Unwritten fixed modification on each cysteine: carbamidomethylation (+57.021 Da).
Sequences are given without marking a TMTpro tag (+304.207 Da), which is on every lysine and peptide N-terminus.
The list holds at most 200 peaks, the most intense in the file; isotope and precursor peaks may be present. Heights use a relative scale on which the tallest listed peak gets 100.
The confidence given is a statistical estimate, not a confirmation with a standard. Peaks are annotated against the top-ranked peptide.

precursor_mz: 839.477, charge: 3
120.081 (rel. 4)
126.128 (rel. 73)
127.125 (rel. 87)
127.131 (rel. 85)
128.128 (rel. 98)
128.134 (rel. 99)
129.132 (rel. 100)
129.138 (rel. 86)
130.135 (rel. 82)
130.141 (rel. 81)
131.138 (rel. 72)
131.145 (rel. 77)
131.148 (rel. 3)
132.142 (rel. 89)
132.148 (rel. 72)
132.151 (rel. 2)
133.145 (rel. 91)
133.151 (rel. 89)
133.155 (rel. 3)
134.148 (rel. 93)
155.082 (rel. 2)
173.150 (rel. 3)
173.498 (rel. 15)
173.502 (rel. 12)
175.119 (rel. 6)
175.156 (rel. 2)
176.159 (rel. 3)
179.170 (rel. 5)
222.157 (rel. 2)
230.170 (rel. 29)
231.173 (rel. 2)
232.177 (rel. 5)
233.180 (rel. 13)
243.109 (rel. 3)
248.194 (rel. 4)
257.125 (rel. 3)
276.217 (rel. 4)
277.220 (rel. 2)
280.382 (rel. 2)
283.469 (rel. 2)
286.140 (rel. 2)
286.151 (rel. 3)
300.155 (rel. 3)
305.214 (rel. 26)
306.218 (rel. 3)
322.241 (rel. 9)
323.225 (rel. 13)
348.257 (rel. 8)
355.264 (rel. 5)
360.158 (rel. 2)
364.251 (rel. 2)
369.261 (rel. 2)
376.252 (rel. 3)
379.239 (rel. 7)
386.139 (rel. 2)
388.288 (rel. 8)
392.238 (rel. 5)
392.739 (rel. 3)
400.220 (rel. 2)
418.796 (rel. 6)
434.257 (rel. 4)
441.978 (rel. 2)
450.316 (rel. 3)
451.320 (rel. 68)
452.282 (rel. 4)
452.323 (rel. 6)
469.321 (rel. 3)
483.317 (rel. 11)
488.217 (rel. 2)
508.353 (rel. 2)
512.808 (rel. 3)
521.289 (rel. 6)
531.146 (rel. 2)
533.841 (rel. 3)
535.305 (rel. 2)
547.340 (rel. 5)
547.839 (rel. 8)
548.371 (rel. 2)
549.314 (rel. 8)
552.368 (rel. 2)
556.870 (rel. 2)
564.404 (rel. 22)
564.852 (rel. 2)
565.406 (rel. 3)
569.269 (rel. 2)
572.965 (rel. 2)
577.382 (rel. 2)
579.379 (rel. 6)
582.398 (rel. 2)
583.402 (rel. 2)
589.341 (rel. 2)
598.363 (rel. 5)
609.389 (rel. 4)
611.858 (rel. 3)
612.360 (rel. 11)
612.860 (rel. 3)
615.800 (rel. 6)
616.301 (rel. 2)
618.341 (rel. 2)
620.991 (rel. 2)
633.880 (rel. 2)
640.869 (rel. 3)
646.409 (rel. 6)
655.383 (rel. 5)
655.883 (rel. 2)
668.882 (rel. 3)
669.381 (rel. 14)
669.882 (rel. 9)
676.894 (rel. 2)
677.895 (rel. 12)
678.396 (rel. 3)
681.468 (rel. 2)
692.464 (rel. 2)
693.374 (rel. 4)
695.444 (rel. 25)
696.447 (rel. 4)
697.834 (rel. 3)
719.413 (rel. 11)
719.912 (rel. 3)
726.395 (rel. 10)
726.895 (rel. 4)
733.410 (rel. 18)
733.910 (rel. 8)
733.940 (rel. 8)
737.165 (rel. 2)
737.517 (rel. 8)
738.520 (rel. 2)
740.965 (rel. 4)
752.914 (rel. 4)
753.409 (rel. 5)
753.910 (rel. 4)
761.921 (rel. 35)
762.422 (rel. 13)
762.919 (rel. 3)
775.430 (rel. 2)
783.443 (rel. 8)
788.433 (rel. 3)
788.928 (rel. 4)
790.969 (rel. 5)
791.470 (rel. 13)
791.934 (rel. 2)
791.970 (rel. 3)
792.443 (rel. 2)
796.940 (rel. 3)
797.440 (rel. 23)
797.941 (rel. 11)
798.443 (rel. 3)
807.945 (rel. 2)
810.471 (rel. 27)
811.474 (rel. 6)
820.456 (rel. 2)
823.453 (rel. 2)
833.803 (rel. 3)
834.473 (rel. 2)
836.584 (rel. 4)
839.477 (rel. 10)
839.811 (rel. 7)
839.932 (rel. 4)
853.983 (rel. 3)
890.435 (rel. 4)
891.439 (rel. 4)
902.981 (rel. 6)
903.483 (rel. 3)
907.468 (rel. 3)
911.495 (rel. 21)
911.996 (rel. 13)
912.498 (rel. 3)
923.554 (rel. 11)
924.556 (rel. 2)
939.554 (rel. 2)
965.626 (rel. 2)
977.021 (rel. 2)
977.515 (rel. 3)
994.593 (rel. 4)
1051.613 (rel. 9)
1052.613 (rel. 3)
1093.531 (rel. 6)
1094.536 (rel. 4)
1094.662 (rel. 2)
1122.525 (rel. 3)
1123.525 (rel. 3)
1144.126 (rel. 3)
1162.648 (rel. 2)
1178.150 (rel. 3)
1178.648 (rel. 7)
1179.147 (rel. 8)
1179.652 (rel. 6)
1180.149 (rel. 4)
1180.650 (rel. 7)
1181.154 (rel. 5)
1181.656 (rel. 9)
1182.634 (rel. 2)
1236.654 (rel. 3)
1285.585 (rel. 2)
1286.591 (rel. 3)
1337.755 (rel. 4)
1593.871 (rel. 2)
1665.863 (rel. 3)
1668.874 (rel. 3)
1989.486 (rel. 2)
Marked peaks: y1 at 451.320, y2 at 564.404, y3 at 695.444, y4 at 810.471, y5 at 923.554, y6 at 994.593, y7 at 1051.613, b1 at 737.517, b1(2+) at 369.261, b2 at 836.584, b2(2+) at 418.796, b3 at 965.626, b3(2+) at 483.317, b4 at 1094.662, b4(2+) at 547.839, b5(2+) at 612.360, b6 at 1337.755, b6(2+) at 669.381, b7(2+) at 733.410, b8(2+) at 761.921, b9 at 1593.871, b9(2+) at 797.440, b10(2+) at 853.983, b11(2+) at 911.495, b12(2+) at 977.021, y8-NH3 at 1162.648, b8-H2O(2+) at 752.914, b8-NH3(2+) at 753.409, b9-H2O(2+) at 788.433, b9-NH3(2+) at 788.928, b11-NH3(2+) at 902.981, parent-NH3(3+) at 833.803, parent(3+) at 839.477, NQ internal at 243.109, QGA internal at 257.125, AID internal at 300.155, IDM internal at 360.158, tag ion at 305.214, reporter ion at 126.128, reporter ion at 127.125, reporter ion at 127.131, reporter ion at 128.128, reporter ion at 128.134, reporter ion at 129.132, reporter ion at 129.138, reporter ion at 130.135, reporter ion at 130.141, reporter ion at 131.138, reporter ion at 131.145, reporter ion at 131.148, reporter ion at 132.142, reporter ion at 132.148, reporter ion at 132.151, reporter ion at 133.145, reporter ion at 133.151, reporter ion at 133.155, reporter ion at 134.148, tag ion+i at 306.218, y1+i at 452.323, y2+i at 565.406, b5(2+)+i at 612.860, b6(2+)+i at 669.882, y3+i at 696.447, b7(2+)+i at 733.910, b1+i at 738.520, b8-NH3(2+)+i at 753.910, b8(2+)+i at 762.422, b8(2+)+2i at 762.919, b9(2+)+i at 797.941, b9(2+)+2i at 798.443, y4+i at 811.474, parent(3+)+i at 839.811, b11-NH3(2+)+i at 903.483, b11(2+)+i at 911.996, b11(2+)+2i at 912.498, y5+i at 924.556, b12(2+)+i at 977.515, y7+i at 1052.613
Potential peptides:
  KVEEENQGAIDMIK, probability 0.99
Modified residues: only the fixed ones
Formula: C91[13C]21H189N21[15N]6O34S
Calculated mass: 2515.4138 Da
Intensity explained: 78%
Taxon: Rattus norvegicus
Precursor neutral mass: 2515.409 Da

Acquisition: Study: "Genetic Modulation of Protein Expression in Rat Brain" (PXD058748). The sample analysed here came from Rattus norvegicus. Experimental condition: material: whole brain. Enzyme used for proteolysis: trypsin. Instrument: Orbitrap Fusion, HCD.